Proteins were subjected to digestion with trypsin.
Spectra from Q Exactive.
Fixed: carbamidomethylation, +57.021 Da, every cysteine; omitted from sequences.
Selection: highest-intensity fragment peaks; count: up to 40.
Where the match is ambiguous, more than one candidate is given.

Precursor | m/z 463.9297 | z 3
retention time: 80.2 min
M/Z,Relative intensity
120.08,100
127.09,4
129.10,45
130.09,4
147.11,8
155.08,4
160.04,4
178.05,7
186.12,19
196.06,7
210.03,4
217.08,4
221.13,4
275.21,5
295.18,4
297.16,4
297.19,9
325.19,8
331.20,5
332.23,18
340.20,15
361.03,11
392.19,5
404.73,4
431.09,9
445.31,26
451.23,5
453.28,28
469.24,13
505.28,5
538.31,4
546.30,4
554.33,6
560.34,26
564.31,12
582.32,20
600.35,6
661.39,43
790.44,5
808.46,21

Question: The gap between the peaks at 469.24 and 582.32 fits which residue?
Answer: For a gap of 113.08, the match is leucine or isoleucine (L/I), with residue mass 113.08.

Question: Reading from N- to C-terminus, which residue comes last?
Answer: Lysine, symbol K.

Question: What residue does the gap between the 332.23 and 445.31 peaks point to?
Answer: That is a gap of 113.08, so it matches leucine or isoleucine (L/I) (residue mass 113.08).

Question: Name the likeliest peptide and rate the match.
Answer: [Acetyl]-SKGPGLFTDIGKK
Confidence: 99%

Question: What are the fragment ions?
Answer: F immonium 120.08 | int(GP-28) 127.09 | y_1-18 129.10 | y_1-17 130.09 | y_1 147.11 | int(GP) 155.08 | int(KG) 186.12 | int(TD) 217.08 | y_2 275.21 | b_3-18 297.16 | int(GPGL) 325.19 | y_6^2+ 331.20 | y_3 332.23 | int(KGPG) 340.20 | y_7^2+ 404.73 | y_4 445.31 | b_5-18 451.23 | b_5 469.24 | y_10^2+ 538.31 | a_6 554.33 | y_5 560.34 | b_6-18 564.31 | b_6 582.32 | y_6 661.39 | y_7-18 790.44 | y_7 808.46